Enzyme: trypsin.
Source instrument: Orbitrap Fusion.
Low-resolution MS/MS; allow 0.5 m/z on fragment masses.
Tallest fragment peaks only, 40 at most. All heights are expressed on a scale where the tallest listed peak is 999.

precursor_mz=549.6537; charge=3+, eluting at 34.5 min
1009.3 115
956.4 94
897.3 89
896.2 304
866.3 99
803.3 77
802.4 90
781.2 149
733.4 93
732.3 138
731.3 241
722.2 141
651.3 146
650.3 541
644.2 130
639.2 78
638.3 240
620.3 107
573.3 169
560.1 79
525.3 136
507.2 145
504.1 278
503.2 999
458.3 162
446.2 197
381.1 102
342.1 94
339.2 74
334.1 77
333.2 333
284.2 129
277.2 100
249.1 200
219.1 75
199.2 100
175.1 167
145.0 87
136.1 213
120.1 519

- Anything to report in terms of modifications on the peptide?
  No.

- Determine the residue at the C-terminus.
  R = arginine.

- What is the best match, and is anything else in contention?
  YLGLLLATASADGIIR (99%)

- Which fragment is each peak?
  136.1,Y immonium
175.1,y1
249.1,a2
277.2,b2
334.1,b3
458.3,y4
573.3,y5
644.2,y6
731.3,y7
732.3,y7 isotope
802.4,y8

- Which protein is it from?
  Nucleoporin seh1 (Nup44A, Q7K2X8, Drosophila melanogaster), residues 126 to 141.